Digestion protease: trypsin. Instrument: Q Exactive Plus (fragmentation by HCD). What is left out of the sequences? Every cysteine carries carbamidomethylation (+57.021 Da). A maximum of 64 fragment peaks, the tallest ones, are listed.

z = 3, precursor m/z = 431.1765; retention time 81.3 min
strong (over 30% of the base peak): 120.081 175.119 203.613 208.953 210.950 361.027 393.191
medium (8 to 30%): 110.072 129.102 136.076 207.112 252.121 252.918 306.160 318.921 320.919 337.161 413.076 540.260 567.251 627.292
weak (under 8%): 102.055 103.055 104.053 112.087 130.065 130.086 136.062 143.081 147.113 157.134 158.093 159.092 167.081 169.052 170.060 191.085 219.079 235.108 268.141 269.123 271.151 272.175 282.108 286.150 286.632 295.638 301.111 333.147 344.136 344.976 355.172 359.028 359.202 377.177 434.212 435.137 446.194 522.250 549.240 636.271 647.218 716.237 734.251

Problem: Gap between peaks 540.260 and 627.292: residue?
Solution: The two peaks differ by 87.032; this matches serine (S), residue mass 87.032.

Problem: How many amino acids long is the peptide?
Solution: Peptide length = 10 residues.

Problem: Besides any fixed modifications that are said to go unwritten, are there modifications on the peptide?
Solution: Yes, the peptide bears phosphorylation on S3.

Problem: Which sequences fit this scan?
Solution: ERS[+79.9663]PDSFSMR
Assignment confidence: high

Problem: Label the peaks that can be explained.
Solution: 102.055 a1, 104.053 immonium M, 112.087 immonium R-17, 120.081 immonium F, 158.093 y1-17, 175.119 y1, 268.141 b2-18, 269.123 b2-17, 286.150 b2, 306.160 y2, 355.172 b3-98, 393.191 y3, 435.137 b3-18, 522.250 y4-18, 540.260 y4, 567.251 b5-98, 627.292 y5, 647.218 b5-18, 734.251 b6-18